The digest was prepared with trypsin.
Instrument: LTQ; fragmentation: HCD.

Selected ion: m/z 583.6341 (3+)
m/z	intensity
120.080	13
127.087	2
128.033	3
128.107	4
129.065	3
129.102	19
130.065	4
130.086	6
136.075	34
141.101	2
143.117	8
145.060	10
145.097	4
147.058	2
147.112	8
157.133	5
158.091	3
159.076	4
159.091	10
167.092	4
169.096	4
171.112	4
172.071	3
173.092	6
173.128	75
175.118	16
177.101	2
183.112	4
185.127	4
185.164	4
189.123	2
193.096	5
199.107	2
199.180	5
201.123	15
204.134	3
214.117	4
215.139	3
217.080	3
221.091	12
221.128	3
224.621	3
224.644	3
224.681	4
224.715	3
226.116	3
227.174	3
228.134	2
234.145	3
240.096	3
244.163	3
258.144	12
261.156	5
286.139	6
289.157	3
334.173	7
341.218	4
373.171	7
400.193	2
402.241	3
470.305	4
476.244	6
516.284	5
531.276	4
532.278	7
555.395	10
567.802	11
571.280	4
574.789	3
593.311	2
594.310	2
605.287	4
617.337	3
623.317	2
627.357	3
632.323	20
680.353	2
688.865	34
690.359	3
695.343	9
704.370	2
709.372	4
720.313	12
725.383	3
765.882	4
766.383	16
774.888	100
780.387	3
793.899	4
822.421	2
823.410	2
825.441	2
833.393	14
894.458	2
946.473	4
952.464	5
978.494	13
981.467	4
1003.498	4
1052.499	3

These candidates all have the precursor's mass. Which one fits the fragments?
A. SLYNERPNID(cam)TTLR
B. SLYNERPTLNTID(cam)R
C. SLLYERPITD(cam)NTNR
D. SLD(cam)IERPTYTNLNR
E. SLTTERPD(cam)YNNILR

Option D, SLD(cam)IERPTYTNLNR. Matched b and y ions stand at 3 for A, 3 for B, 6 for C, 12 for D and 4 for E.

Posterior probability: 0.90
Annotated peaks: 774.888 = y12++; 173.128 = a2; 688.865 = y11++; 136.075 = Imm-Y; 632.323 = y10++; 175.118 = y1; 766.383 = y12-NH3++; 201.123 = b2; 978.494 = y8; 258.144 = int LD(cam)-CO; 567.802 = y9++; 373.171 = b3; 286.139 = int LD(cam); 476.244 = b8-H2O++; 952.464 = b8-NH3; 516.284 = y4; 183.112 = b2-H2O; 171.112 = int PT-CO; 765.882 = y12-H2O++; 571.280 = int D(cam)IER; 617.337 = y5; 158.091 = y1-NH3; 402.241 = y3; 289.157 = y2; 228.134 = int NL; 822.421 = y13-H2O++; 199.107 = int PT; 623.317 = y10-H2O++; 680.353 = y11-NH3++